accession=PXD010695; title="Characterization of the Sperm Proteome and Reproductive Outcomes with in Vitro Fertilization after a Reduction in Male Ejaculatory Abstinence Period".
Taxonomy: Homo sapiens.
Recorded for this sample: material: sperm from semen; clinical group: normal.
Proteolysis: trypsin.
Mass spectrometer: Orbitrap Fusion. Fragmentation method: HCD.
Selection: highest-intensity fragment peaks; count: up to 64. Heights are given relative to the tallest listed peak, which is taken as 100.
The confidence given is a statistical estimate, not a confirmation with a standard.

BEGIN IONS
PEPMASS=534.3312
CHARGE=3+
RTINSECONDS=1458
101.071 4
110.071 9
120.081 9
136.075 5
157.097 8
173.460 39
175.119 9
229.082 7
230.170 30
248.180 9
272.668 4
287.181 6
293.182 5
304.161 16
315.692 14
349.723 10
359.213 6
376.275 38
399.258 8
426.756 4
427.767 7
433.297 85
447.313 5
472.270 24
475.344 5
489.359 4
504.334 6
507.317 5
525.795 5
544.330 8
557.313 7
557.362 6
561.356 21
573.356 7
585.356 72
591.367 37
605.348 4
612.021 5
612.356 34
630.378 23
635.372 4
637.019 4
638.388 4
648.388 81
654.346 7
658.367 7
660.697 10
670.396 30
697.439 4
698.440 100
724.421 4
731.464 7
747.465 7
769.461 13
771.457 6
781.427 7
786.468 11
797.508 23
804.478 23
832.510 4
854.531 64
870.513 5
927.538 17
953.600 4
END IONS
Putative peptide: (+229.16)-GNALLVGVGGTGK(+229.16)
Confidence in the match: 0.99
Not ruled out: none
Mods: a TMT 6/10/11-plex tag on the N-terminus and a TMT 6/10/11-plex tag on K13
Formula: C65[13C]8H127N17[15N]2O20
Monoisotopic mass: 1599.9714 Da
Error: +0.2 ppm
Share of listed intensity explained: 62%
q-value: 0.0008
Order not fixed by the main ion series: G1-A3, G10-T11
Fragment assignments: 698.440 b5, 433.297 y2, 648.388 y5, 585.356 b4, 854.531 b7, 376.275 y1, 591.367 y4, 230.170 tag ion, 472.270 b3, 630.378 y5-H2O, 804.478 y7, 797.508 b6, 315.692 y5-H2O++, 786.468 y7-H2O, 157.097 internal VG, 573.356 y4-H2O, 287.181 y4-H2O++, 557.362 a4, 953.600 b8